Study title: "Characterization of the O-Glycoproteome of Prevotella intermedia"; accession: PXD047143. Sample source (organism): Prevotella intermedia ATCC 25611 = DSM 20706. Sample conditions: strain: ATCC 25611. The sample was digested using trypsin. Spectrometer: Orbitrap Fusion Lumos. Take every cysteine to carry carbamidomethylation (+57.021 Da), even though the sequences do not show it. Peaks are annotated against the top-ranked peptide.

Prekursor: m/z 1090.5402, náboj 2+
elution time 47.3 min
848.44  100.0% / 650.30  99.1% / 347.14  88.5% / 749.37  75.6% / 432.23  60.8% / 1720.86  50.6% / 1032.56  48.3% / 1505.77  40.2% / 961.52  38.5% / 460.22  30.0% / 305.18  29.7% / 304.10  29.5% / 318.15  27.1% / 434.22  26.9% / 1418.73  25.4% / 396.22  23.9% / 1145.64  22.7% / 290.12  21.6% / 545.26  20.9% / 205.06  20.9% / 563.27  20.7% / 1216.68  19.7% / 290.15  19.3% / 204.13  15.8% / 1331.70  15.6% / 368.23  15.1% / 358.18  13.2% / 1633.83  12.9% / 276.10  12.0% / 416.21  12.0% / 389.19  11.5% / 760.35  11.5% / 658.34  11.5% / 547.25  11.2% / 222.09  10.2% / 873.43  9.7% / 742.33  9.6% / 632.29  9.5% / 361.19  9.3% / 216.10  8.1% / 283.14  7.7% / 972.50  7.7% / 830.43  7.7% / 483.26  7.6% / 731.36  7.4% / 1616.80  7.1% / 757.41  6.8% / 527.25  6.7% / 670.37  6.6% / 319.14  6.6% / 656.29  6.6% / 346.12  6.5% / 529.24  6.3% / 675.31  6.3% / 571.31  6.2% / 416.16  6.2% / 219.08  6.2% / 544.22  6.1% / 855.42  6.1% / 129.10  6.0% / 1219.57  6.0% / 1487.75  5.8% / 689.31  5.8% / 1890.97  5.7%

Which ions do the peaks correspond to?
y1-H2O 129.10
y2 204.13
int(M[Oxidation]G) 205.06
int(SQ) 216.10
int(AM[Oxidation]) 219.08
int(AM[Oxidation]G) 276.10
b4-CH4SO 283.14
b3 290.12
y3 305.18
int(M[Oxidation]GI) 318.15
a4 319.14
int(SEE) 346.12
b4 347.14
int(AM[Oxidation]GI) 389.19
b5-CH4SO 396.22
y4-H2O 416.21
a5 432.23
y4 434.22
b5 460.22
b6-CH4SO 483.26
b6-H2O 529.24
y5-H2O 545.26
b6 547.25
y5 563.27
y6-H2O 632.29
y6 650.30
b7 675.31
y7-H2O 731.36
y7 749.37
y8-H2O 830.43
y8 848.44
y9 961.52
y10 1032.56
y11 1145.64
y12 1216.68
b13 1219.57
y13 1331.70
y14 1418.73
y15-H2O 1487.75
y15 1505.77
y16-NH3 1616.80
y16 1633.83
y17 1720.86
y19 1890.97

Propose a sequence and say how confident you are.
AAM[Oxidation]GISQSSDALAIVVSEETGK (almost certain, 99%)

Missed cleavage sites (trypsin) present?
Count: 0.